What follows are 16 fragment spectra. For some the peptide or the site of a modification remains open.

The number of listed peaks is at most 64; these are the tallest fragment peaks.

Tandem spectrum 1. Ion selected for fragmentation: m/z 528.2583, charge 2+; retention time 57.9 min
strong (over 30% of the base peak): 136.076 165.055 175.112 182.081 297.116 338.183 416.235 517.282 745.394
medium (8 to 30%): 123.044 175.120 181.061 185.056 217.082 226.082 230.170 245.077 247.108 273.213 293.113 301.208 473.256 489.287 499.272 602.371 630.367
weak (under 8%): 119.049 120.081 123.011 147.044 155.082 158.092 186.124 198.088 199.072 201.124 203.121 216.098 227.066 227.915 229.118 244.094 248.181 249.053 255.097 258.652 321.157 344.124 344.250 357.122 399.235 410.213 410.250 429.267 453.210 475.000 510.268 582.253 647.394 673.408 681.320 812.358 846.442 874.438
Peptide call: [TMT6plex]-ADTLDEY
Posterior probability: 99%
Matched intensity: 59%
Species: Homo sapiens
Precursor neutral mass: 1054.502 Da
Identified fragments: 136.076: Imm-Y, 182.081: y1, 199.072: int. DT-H2O, 201.124: int. LD-CO, 217.082: int. DT, 227.066: int. DE-H2O, 229.118: int. LD, 230.170: intact tag, 245.077: int. DE, 273.213: a1, 293.113: y2-H2O, 301.208: b1, 416.235: b2, 489.287: a3, 499.272: b3-H2O, 517.282: b3, 602.371: a4, 630.367: b4, 745.394: b5, 846.442: a6, 874.438: b6

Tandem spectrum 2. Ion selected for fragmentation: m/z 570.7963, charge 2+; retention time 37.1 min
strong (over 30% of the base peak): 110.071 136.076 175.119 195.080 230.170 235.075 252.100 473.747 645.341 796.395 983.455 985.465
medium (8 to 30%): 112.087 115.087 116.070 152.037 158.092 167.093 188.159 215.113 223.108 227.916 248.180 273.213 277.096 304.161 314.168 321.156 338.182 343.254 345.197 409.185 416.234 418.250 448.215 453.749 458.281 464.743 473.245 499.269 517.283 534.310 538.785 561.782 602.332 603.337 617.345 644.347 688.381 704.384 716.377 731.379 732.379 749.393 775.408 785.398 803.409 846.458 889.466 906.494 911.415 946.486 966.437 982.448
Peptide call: [TMT6plex]-DATQASYR
Posterior probability: 99%
Matched intensity: 35%
Species: Homo sapiens
Precursor neutral mass: 1139.578 Da
Identified fragments: 112.087: Imm-R-NH3, 136.076: Imm-Y, 158.092: y1-NH3, 175.119: y1, 230.170: intact tag, 321.156: y2-NH3, 338.182: y2, 345.197: b1, 416.234: b2, 499.269: b3-H2O, 517.283: b3, 617.345: a4, 645.341: b4, 688.381: a5, 716.377: b5, 785.398: b6-H2O, 796.395: y7, 803.409: b6

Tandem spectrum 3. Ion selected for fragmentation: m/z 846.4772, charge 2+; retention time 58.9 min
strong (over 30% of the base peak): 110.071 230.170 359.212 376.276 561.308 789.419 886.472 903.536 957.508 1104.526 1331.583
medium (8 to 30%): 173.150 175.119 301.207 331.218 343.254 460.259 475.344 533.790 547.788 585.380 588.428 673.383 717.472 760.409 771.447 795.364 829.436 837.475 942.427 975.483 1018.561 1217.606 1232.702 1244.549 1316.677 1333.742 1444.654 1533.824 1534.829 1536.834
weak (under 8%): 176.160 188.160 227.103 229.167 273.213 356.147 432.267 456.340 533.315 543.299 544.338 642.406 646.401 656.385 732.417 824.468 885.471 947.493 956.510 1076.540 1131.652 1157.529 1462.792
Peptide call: [TMT6plex]-ETTIDGEELVK[TMT6plex]
Posterior probability: 99%
Matched intensity: 51%
Species: Homo sapiens
Precursor neutral mass: 1690.940 Da
Identified fragments: 230.170: intact tag, 331.218: a1, 359.212: b1, 376.276: y1, 432.267: a2, 460.259: b2, 475.344: y2, 533.315: a3, 543.299: b3-H2O, 561.308: b3, 588.428: y3, 656.385: b4-H2O, 717.472: y4, 789.419: b5, 837.475: precursor-H2O(2+), 903.536: y6, 947.493: a7, 975.483: b7, 1018.561: y7, 1104.526: b8, 1131.652: y8, 1217.606: b9, 1232.702: y9, 1316.677: b10, 1333.742: y10

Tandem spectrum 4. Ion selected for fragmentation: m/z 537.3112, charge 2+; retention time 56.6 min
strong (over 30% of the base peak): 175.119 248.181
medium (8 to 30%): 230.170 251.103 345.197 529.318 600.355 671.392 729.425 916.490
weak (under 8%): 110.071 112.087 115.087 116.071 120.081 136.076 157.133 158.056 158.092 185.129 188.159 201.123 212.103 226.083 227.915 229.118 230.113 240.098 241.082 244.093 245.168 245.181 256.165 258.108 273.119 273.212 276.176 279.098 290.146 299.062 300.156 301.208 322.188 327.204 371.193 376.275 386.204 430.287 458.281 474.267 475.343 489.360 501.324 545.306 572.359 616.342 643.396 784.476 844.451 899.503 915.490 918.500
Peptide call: [TMT6plex]-DLAAAIDR
Posterior probability: 99%
Matched intensity: 44%
Species: Homo sapiens
Precursor neutral mass: 1072.608 Da
Identified fragments: 112.087: Imm-R-NH3, 158.092: y1-NH3, 175.119: y1, 230.170: intact tag, 256.165: int. LAA, 273.119: y2-NH3, 290.146: y2, 300.156: int. AID, 327.204: int. LAAA, 345.197: b1, 371.193: int. AAID, 386.204: y3-NH3, 430.287: a2, 458.281: b2, 474.267: y4, 501.324: a3, 529.318: b3, 545.306: y5, 572.359: a4, 600.355: b4, 616.342: y6, 643.396: a5, 671.392: b5, 729.425: y7, 784.476: b6, 899.503: b7

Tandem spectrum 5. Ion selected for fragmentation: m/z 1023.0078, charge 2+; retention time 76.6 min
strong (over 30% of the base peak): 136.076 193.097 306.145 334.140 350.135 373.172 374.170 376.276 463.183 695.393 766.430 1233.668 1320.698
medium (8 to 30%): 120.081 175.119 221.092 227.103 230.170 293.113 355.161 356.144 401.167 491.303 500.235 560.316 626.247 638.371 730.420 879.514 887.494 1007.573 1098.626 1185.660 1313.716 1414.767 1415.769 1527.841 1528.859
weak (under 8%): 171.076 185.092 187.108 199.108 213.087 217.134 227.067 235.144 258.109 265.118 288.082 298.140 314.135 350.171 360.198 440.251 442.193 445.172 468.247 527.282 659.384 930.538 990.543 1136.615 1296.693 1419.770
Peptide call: [Acetyl]-AGYEYVSPEQLAGFDK[TMT6plex]
Posterior probability: 99%
Matched intensity: 73%
Species: Homo sapiens
Precursor neutral mass: 2044.001 Da
Identified fragments: 120.081: Imm-F, 136.076: Imm-Y, 171.076: b2, 185.092: int. SP, 187.108: int. VS, 193.097: int. GY-CO, 199.108: int. PE-CO, 221.092: int. GY, 227.103: int. PE, 230.170: intact tag, 258.109: int. EQ, 265.118: int. YE-CO, 293.113: int. YE, 306.145: a3, 314.135: int. SPE, 334.140: b3, 350.135: int. GYE, 350.171: int. YVS, 355.161: int. PEQ, 376.276: y1, 442.193: int. SPEQ, 445.172: b4-H2O, 463.183: b4, 468.247: int. PEQL, 491.303: y2, 626.247: b5, 638.371: y3, 695.393: y4, 766.430: y5, 879.514: y6, 990.543: y7-NH3, 1007.573: y7, 1136.615: y8, 1233.668: y9, 1320.698: y10, 1419.770: y11

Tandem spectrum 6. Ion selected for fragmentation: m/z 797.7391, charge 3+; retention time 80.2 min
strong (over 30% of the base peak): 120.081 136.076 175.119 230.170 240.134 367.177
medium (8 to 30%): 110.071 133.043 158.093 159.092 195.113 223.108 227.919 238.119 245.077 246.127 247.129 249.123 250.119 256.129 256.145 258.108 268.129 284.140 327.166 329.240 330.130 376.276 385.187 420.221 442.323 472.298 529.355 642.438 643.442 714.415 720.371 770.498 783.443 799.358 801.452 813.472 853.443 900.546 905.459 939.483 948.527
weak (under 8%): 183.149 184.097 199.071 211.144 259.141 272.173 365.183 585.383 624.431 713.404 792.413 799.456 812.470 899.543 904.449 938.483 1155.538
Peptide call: [TMT6plex]-VISLQEC[Carbamidomethyl]LDEANAALDSASR
Posterior probability: 99%
Matched intensity: 23%
Species: Homo sapiens
Precursor neutral mass: 2390.195 Da
Identified fragments: 133.043: Imm-C(cam), 158.093: y1-NH3, 175.119: y1, 230.170: intact tag, 268.129: y5(2+), 329.240: b1, 420.221: y4, 442.323: b2, 529.355: b3, 624.431: b4-H2O, 642.438: b4, 770.498: b5, 899.543: b6, 904.449: y9

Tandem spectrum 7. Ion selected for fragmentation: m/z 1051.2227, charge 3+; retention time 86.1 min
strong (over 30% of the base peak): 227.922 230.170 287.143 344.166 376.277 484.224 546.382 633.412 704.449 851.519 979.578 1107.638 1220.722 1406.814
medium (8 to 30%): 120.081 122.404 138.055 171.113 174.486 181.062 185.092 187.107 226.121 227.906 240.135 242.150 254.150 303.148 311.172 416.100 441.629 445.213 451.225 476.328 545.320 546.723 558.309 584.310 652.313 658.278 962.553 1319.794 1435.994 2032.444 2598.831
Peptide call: [Acetyl]-MLGTGPAAATTAATTSSNVSVLQQFASGLK[TMT6plex]
Posterior probability: 90%
Matched intensity: 74%
Species: Homo sapiens
Precursor neutral mass: 3150.646 Da
Identified fragments: 120.081: Imm-F, 171.113: int. LG, 187.107: int. VS, 226.121: int. GPA, 230.170: intact tag, 240.135: int. PAA, 242.150: int. LQ, 287.143: b2, 311.172: int. PAAA, 344.166: b3, 376.277: y1, 445.213: b4, 484.224: b5-H2O, 545.320: y8-H2O(2+), 546.382: y3, 633.412: y4, 652.313: b7-H2O, 704.449: y5, 851.519: y6, 962.553: y7-NH3, 979.578: y7, 1107.638: y8, 1220.722: y9, 1319.794: y10, 1406.814: y11

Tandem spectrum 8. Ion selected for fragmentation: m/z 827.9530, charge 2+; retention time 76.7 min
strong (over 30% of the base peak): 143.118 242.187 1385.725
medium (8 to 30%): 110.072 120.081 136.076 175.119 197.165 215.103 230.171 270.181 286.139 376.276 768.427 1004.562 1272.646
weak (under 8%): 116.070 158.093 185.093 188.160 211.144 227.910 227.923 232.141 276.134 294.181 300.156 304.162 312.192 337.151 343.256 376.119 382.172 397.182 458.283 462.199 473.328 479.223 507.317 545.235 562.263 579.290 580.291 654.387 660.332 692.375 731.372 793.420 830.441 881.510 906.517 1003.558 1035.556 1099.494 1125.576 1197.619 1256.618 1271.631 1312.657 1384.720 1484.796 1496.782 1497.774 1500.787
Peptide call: [TMT6plex]-LDLYTAEQAFVR
Posterior probability: 90%
Matched intensity: 16%
Species: Homo sapiens
Precursor neutral mass: 1653.891 Da
Identified fragments: 120.081: Imm-F, 136.076: Imm-Y, 158.093: y1-NH3, 175.119: y1, 230.171: intact tag, 343.256: b1, 458.283: b2, 906.517: b6, 1035.556: b7, 1197.619: y10, 1312.657: y11

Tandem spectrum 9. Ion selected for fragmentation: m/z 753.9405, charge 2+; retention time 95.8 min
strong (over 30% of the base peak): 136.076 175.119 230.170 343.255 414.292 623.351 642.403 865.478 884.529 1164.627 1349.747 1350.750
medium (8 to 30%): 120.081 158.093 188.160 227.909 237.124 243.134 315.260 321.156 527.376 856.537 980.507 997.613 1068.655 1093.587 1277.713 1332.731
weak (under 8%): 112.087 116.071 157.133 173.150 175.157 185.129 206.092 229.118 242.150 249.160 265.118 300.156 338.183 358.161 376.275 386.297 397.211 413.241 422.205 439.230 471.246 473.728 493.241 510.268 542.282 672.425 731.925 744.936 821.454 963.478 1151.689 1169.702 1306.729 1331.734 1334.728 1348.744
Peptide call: [TMT6plex]-LALDIEIATYR
Posterior probability: 50%
Competing matches: [TMT6plex]-LALDLEIATYR (50%)
The sequence fits with Ile and with Leu.
Precursor neutral mass: 1505.866 Da
Identified fragments, taking the likeliest candidate: 112.087: Imm-R-NH3, 136.076: Imm-Y, 157.133: int. AL-CO, 158.093: y1-NH3, 175.119: y1, 185.129: int. AL, 229.118: int. LD, 230.170: intact tag, 237.124: int. TY-CO, 243.134: int. IE, 265.118: int. TY, 300.156: int. ALD, 315.260: a1, 321.156: y2-NH3, 338.183: y2, 343.255: b1, 358.161: int. DIE, 386.297: a2, 413.241: int. ALDI, 414.292: b2, 422.205: y3-NH3, 439.230: y3, 471.246: int. LDIE, 493.241: y4-NH3, 510.268: y4, 527.376: b3, 623.351: y5, 642.403: b4, 744.936: precursor-H2O(2+), 856.537: a6, 865.478: y7, 884.529: b6, 963.478: y8-NH3, 980.507: y8, 997.613: b7, 1068.655: b8, 1093.587: y9, 1151.689: b9-H2O, 1164.627: y10, 1169.702: b9

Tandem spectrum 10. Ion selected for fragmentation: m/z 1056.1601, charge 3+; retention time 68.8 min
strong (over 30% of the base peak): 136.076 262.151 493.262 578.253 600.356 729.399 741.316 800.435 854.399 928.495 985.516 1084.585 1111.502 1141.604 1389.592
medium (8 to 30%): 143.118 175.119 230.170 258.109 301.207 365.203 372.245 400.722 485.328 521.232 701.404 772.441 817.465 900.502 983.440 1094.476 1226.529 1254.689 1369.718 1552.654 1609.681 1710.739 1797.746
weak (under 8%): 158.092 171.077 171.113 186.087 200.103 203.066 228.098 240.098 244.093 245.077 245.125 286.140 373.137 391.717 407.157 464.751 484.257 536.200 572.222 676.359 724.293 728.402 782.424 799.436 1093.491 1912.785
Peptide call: [TMT6plex]-AALDEAQGVGLDSTGYYDQEIYGGSDSR
Posterior probability: 99%
Matched intensity: 89%
Species: Homo sapiens
Precursor neutral mass: 3165.458 Da
Identified fragments: 136.076: Imm-Y, 143.118: int. GL-CO, 158.092: y1-NH3, 171.113: int. GL, 175.119: y1, 186.087: int. QG, 200.103: int. AQ, 203.066: int. DS, 230.170: intact tag, 240.098: int. QE-H2O, 244.093: int. DQ, 245.077: int. DE, 245.125: y2-NH3, 258.109: int. QE, 262.151: y2, 286.140: int. GLD, 301.207: b1, 372.245: b2, 373.137: int. DQE, 407.157: int. YDQ, 485.328: b3, 521.232: y5, 536.200: int. YDQE, 578.253: y6, 600.356: b4, 701.404: a5, 724.293: y7-NH3, 729.399: b5, 741.316: y7, 772.441: a6, 782.424: b6-H2O, 800.435: b6, 854.399: y8, 900.502: a7, 928.495: b7, 983.440: y9, 985.516: b8, 1084.585: b9, 1093.491: y10-H2O, 1094.476: y10-NH3, 1111.502: y10, 1141.604: b10, 1226.529: y11, 1254.689: b11, 1369.718: b12, 1389.592: y12, 1552.654: y13, 1609.681: y14, 1710.739: y15, 1797.746: y16, 1912.785: y17

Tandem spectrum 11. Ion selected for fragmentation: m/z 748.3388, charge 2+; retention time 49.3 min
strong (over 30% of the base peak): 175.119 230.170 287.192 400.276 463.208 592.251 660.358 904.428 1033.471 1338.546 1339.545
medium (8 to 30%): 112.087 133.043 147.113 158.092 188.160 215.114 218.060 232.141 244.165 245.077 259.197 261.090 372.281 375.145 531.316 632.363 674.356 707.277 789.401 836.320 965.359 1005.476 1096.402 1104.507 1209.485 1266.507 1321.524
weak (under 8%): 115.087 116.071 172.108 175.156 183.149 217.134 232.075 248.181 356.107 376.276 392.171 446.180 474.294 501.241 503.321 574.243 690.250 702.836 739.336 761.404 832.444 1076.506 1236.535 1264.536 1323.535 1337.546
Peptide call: [TMT6plex]-GIMEEDEAC[Carbamidomethyl]GR
Posterior probability: 99%
Matched intensity: 73%
Species: Homo sapiens
Precursor neutral mass: 1494.663 Da
Identified fragments: 112.087: Imm-R-NH3, 133.043: Imm-C(cam), 158.092: y1-NH3, 175.119: y1, 215.114: y2-NH3, 218.060: int. C[Carbamidomethyl]G, 230.170: intact tag, 232.075: int. AC[Carbamidomethyl], 232.141: y2, 245.077: int. ED, 259.197: a1, 261.090: int. ME, 287.192: b1, 372.281: a2, 375.145: y3-NH3, 392.171: y3, 400.276: b2, 446.180: y4-NH3, 463.208: y4, 503.321: a3, 531.316: b3, 574.243: y5-H2O, 592.251: y5, 632.363: a4, 660.358: b4, 690.250: y6-NH3, 707.277: y6, 739.336: precursor-H2O(2+), 761.404: a5, 789.401: b5, 836.320: y7, 904.428: b6, 965.359: y8, 1005.476: a7, 1033.471: b7, 1076.506: a8, 1096.402: y9, 1104.507: b8, 1209.485: y10, 1236.535: a9, 1264.536: b9

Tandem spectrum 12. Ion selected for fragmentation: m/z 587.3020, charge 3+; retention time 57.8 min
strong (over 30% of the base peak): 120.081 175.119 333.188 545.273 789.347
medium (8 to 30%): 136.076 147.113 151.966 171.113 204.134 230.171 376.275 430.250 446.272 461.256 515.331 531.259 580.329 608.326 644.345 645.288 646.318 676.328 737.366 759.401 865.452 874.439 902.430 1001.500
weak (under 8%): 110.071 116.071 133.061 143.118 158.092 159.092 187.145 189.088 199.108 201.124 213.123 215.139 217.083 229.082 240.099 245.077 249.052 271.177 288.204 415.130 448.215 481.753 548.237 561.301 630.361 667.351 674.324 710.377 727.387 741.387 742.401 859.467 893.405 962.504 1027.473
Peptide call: [TMT6plex]-AEDEDIVLTPDGTR
Posterior probability: 99%
Matched intensity: 41%
Species: Homo sapiens
Precursor neutral mass: 1758.884 Da
Identified fragments: 158.092: y1-NH3, 175.119: y1, 230.171: intact tag, 333.188: y3, 430.250: b2, 448.215: y4, 545.273: b3, 646.318: y6, 674.324: b4, 741.387: y7-H2O, 759.401: y7, 789.347: b5, 874.439: a6, 902.430: b6, 1001.500: b7

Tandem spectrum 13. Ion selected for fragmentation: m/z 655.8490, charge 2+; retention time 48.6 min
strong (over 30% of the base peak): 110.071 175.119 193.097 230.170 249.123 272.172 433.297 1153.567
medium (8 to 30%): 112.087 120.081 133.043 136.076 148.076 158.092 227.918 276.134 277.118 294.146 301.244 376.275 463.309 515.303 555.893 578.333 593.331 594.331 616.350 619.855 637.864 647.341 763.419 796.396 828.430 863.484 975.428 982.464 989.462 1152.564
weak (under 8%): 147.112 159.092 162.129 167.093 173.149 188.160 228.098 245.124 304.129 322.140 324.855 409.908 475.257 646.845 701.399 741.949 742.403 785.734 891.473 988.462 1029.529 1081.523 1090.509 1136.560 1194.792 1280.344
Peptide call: [TMT6plex]-VGETFQASSR
Posterior probability: 99%
Matched intensity: 33%
Species: Homo sapiens
Precursor neutral mass: 1309.683 Da
Identified fragments: 112.087: Imm-R-NH3, 120.081: Imm-F, 158.092: y1-NH3, 175.119: y1, 230.170: intact tag, 245.124: y2-NH3, 301.244: a1, 515.303: b3, 616.350: b4, 646.845: precursor-H2O(2+), 647.341: precursor-NH3(2+), 763.419: b5, 796.396: y7, 863.484: a6, 891.473: b6, 982.464: y9

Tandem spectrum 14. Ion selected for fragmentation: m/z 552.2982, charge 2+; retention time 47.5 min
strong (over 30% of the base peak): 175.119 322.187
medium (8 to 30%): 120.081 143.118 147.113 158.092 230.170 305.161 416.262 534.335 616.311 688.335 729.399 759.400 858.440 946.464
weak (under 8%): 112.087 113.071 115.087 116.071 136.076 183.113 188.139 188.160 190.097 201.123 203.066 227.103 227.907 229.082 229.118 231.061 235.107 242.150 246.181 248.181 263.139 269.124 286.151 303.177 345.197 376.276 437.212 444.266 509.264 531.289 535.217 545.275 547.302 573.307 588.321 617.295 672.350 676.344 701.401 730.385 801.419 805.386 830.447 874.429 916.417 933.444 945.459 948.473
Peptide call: [TMT6plex]-DVEDLQR
Posterior probability: 99%
Matched intensity: 31%
Species: Homo sapiens
Precursor neutral mass: 1102.582 Da
Identified fragments: 112.087: Imm-R-NH3, 158.092: y1-NH3, 175.119: y1, 230.170: intact tag, 286.151: y2-NH3, 303.177: y2, 345.197: b1, 416.262: y3, 444.266: b2, 531.289: y4, 573.307: b3, 688.335: b4, 759.400: y6, 801.419: b5

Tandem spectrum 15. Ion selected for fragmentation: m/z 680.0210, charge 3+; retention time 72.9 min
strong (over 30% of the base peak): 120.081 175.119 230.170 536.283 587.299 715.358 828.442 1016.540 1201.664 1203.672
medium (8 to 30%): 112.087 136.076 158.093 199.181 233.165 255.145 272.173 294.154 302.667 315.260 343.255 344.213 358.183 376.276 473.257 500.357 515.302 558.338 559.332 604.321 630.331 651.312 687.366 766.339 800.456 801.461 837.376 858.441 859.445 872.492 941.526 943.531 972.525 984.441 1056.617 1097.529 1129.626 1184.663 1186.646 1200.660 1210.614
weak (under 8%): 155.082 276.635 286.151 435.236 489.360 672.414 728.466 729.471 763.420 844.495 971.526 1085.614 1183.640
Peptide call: [TMT6plex]-NENQLIIFADDTYPR
Posterior probability: 99%
Matched intensity: 55%
Species: Homo sapiens
Precursor neutral mass: 2037.041 Da
Identified fragments: 112.087: Imm-R-NH3, 120.081: Imm-F, 136.076: Imm-Y, 158.093: y1-NH3, 175.119: y1, 230.170: intact tag, 255.145: y2-NH3, 272.173: y2, 344.213: b1, 435.236: y3, 473.257: b2, 536.283: y4, 587.299: b3, 651.312: y5, 687.366: a4, 715.358: b4, 766.339: y6, 828.442: b5, 837.376: y7, 941.526: b6, 984.441: y8, 1097.529: y9, 1184.663: b8-NH3, 1210.614: y10

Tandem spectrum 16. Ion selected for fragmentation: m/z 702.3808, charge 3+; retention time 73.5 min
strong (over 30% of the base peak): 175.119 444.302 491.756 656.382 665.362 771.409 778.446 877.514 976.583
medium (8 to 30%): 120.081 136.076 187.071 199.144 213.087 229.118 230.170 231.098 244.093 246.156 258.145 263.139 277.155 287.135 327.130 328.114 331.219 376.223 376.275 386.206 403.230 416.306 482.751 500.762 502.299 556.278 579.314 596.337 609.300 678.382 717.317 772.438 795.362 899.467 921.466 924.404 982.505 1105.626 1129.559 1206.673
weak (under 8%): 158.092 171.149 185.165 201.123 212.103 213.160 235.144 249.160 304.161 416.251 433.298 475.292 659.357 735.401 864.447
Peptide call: [TMT6plex]-TLPDDQTEVVIYVVER
Posterior probability: 99%
Matched intensity: 76%
Species: Homo sapiens
Precursor neutral mass: 2104.121 Da
Identified fragments: 136.076: Imm-Y, 158.092: y1-NH3, 171.149: int. VV-CO, 175.119: y1, 185.165: int. VI-CO, 199.144: int. VV, 201.123: int. EV-CO, 213.087: int. PD, 213.160: int. VI, 229.118: int. EV, 230.170: intact tag, 231.098: int. TE, 235.144: int. YV-CO, 244.093: int. DQ, 249.160: int. IY-CO, 263.139: int. YV, 277.155: int. IY, 287.135: y2-NH3, 304.161: y2, 328.114: int. PDD, 331.219: b1, 376.223: int. VIY, 386.206: y3-NH3, 403.230: y3, 416.306: a2, 444.302: b2, 475.292: int. VVIY, 502.299: y4, 656.382: b4, 659.357: y11-NH3(2+), 665.362: y5, 771.409: b5, 778.446: y6, 877.514: y7, 899.467: b6, 976.583: y8, 982.505: b7-H2O, 1105.626: y9, 1129.559: b8, 1206.673: y10

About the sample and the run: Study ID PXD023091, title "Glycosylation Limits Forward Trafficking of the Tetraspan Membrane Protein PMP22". Source species: Homo sapiens. Recorded for this sample: strain: HEK293; material: cell lysate; treatment: anti-myc co-immunoprecipitation (PMP22 bait); extract: anti-myc immunoprecipitate; method: TMT 6-plex, MudPIT LC-MS/MS. The digestion used trypsin. Fragmented by HCD.